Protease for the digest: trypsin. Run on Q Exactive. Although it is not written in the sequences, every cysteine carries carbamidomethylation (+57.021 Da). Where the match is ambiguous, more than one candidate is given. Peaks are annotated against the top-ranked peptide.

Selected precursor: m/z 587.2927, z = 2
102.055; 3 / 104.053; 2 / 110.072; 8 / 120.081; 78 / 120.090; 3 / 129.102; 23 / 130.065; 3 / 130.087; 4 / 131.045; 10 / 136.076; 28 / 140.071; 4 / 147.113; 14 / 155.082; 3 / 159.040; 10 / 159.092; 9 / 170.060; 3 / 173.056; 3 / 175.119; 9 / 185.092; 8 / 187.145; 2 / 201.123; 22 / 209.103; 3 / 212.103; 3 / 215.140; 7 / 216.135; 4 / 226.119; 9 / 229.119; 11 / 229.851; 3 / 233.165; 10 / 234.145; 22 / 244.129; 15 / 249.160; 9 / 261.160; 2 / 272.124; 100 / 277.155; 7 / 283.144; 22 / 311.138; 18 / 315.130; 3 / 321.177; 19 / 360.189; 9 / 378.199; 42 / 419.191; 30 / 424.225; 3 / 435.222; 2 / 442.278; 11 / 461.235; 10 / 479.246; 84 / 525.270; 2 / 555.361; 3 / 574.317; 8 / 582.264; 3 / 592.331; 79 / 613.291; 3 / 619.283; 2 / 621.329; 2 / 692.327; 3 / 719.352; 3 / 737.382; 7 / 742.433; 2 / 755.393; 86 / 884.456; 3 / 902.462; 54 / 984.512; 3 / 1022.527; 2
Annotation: y1 (147.113), y2 (234.145), y3 (321.177), y4 (378.199), y5 (479.246), y6 (592.331), y7 (755.393), y8 (902.462), b1 (159.040), b2 (272.124), b3 (419.191), y1-H2O (129.102), y1-NH3 (130.087), y2-H2O (216.135), y4-H2O (360.189), y5-H2O (461.235), y6-H2O (574.317), y7-H2O (737.382), y8-H2O (884.456), a1 (131.045), a2 (244.129), int. IT-CO (187.145), int. IT (215.140), int. IF-CO (233.165), int. YI-CO (249.160), int. IF (261.160), int. YI (277.155), int. FY-CO (283.144), int. FY (311.138), int. IFY (424.225), int. YITG (435.222), int. FYIT (525.270), immonium F (120.081), immonium Y (136.076)
Best candidate: [+43.0058]-DIFYITGSSK (confidence 0.90)
PTMs: carbamylation on the N-terminus
Calculated mass: 1172.5714 Da
Error: -0.4 ppm
Intensity explained: 85%
Backbone bonds with an ion: 9 of 9
Observed mass: 1172.571 Da
Order not fixed by the main ion series: none